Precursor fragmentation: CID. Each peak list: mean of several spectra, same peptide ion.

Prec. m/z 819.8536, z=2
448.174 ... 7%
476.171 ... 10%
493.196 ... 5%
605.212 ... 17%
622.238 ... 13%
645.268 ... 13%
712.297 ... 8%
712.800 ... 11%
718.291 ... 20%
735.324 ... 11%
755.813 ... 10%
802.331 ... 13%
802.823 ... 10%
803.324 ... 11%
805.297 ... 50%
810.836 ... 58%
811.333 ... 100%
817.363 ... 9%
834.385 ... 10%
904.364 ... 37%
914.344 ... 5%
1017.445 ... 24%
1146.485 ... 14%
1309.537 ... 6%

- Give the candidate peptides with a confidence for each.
  QSNYELVC(cam)C(cam)SGHGK, 99%

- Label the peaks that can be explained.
  b4-NH3 = 476.171, b4 = 493.196, b5-NH3 = 605.212, b5 = 622.238, y6 = 645.268, y12++ = 712.297, y12++ 13C = 712.800, b6 = 735.324, y13++ = 755.813, y7 = 805.297, parent-H2O++ = 810.836, parent-NH3++ = 811.333, b7-NH3 = 817.363, b7 = 834.385, y8 = 904.364, y9 = 1017.445, y10 = 1146.485, y11 = 1309.537